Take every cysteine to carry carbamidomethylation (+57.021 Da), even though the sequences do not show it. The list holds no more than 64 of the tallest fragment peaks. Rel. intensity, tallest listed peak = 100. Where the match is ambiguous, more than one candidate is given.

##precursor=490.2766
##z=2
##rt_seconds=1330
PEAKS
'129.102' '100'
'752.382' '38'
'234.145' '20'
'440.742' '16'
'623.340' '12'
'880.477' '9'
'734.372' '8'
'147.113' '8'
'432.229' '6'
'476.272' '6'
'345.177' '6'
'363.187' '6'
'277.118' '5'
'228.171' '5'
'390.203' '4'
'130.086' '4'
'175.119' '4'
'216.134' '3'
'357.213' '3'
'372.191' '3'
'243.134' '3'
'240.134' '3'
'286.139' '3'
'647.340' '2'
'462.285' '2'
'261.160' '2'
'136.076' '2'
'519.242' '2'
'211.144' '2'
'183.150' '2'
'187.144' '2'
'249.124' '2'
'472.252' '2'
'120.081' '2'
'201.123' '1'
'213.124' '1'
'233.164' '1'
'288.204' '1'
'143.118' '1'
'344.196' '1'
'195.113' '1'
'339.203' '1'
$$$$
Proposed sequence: VKEFLESK, probability 99%
Chemical formula: C45H74N10O14
Calculated monoisotopic mass: 978.5386 Da
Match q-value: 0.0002
Observed mass: 978.539 Da
Order not shown by the fragments: none
Peak annotations: {"147.113": "y1", "234.145": "y2", "363.187": "y3", "476.272": "y4", "623.340": "y5", "752.382": "y6", "880.477": "y7", "440.742": "y7++", "228.171": "b2", "357.213": "b3", "129.102": "y1-H2O", "130.086": "y1-NH3", "216.134": "y2-H2O", "345.177": "y3-H2O", "734.372": "y6-H2O", "432.229": "y7-NH3++", "211.144": "b2-NH3", "339.203": "b3-H2O", "233.164": "int(FL-CO)", "243.134": "int(LE)", "249.124": "int(EF-CO)", "261.160": "int(FL)", "277.118": "int(EF)", "372.191": "int(EFL-H2O)", "390.203": "int(EFL)", "519.242": "int(EFLE)", "120.081": "immonium F"}

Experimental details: Recorded for this sample: organism: Metallosphaera javensis; material: whole cells; treatment: none (host monoculture). For digestion, trypsin was used. Fragmentation: HCD; instrument: Orbitrap Exploris 480.